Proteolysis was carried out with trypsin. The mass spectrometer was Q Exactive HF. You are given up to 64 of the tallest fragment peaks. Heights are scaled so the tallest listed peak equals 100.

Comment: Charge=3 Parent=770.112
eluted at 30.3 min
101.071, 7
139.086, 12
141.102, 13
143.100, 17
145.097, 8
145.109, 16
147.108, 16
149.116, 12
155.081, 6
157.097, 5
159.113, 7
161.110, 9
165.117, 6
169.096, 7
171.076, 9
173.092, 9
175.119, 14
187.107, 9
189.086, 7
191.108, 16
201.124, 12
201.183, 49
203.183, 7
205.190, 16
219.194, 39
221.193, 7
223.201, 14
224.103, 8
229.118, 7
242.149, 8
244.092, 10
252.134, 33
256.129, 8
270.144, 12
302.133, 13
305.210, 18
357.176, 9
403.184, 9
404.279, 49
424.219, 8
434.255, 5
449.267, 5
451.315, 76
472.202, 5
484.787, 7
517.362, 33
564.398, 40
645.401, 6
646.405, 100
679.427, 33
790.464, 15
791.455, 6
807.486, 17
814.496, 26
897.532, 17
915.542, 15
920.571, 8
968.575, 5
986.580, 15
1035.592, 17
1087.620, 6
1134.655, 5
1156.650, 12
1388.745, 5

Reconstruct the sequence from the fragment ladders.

The precursor's neutral mass is 2307.314 Da, given m/z 770.112 and charge 3+.

With water plus a proton (19.018) as the starting point, the y ladder from the C-terminus reads:
y1 451.315: +432.297 = K(+304.21)
y2 564.398: +113.083 = L/I
y3 679.427: +115.029 = D
y4 807.486: +128.059 = Q
y5 920.571: +113.085 = L/I
y6 1035.592: +115.021 = D
y7 1134.655: +99.063 = V
From the last y ion up to MH+: 1173.67 = a stretch that the mass alone does not identify

Reading the b ions from the N-terminus, with a proton (1.007) as the start:
b1 404.279: +403.272 = V with the terminal +304.21
b2 517.362: +113.083 = L/I
b3 646.405: +129.043 = E
b5 814.496: +168.091 = possibly A + P
b6 915.542: +101.046 = T
b7 986.580: +71.038 = A
b8 1087.620: +101.040 = T
b? 1388.745: +301.125 = possibly D + W

Across the two ladders, b 1087.620 to the complement of y 1134.655: 87.05 = S

Partial sequence: (+304.21)-VLE<168.091>TATSVDLQDLK(+304.21). Leu and Ile weigh the same, so both are written L.

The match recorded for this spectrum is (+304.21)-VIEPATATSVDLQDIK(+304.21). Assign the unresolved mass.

The gap of 168.091 is PA, calculated 168.090.
The peptide's calculated mass is 2307.315 Da.

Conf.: 0.99
Identified fragments: y1 at 451.315, y2 at 564.398, y3 at 679.427, y4 at 807.486, y5 at 920.571, y6 at 1035.592, y7 at 1134.655, b1 at 404.279, b2 at 517.362, b3 at 646.405, b5 at 814.496, b6 at 915.542, b7 at 986.580, b8 at 1087.620, b11 at 1388.745, y4-NH3 at 790.464, b6-H2O at 897.532, b7-H2O at 968.575, b9-H2O at 1156.650, int(PA-CO) at 141.102, int(AT-CO) at 145.097, int(AT-H2O) at 155.081, int(SV-CO) at 159.113, int(PA) at 169.096, int(TS-H2O) at 171.076, int(AT) at 173.092, int(SV) at 187.107, int(TS) at 189.086, int(DL-CO) at 201.124, int(DL) at 229.118, int(LQ) at 242.149, int(QD) at 244.092, int(PAT-H2O) at 252.134, int(PAT) at 270.144, int(SVD) at 302.133, int(DLQ) at 357.176, int(TSVD) at 403.184, int(DLQD) at 472.202, imm(Q) at 101.071, whole tag at 305.210